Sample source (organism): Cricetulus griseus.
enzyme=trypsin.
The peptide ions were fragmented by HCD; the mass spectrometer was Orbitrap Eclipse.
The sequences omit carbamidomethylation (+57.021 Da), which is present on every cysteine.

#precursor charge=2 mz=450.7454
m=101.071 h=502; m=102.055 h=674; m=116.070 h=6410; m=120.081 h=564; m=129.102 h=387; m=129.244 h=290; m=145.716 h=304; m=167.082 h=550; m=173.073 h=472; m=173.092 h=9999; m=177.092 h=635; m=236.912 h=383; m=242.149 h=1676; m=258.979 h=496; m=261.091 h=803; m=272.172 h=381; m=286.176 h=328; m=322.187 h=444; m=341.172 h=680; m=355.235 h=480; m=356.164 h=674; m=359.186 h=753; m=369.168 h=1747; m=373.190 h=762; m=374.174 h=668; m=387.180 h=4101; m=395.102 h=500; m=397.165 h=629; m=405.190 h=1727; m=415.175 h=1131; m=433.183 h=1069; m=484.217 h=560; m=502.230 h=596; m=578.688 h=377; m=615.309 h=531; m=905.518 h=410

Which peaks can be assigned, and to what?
{"173.09": "y2", "116.07": "y1", "242.15": "int LQ", "261.09": "b2", "373.19": "int MLQ", "356.16": "b3-H2O", "102.06": "a1", "374.17": "b3", "502.23": "b4", "484.22": "b4-H2O", "615.31": "b5", "101.07": "imm. Q", "355.24": "int LQL", "286.18": "y3"}

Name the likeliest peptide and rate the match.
{"EMLQLLGP": "99%"}

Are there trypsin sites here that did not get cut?
Missed sites: 0.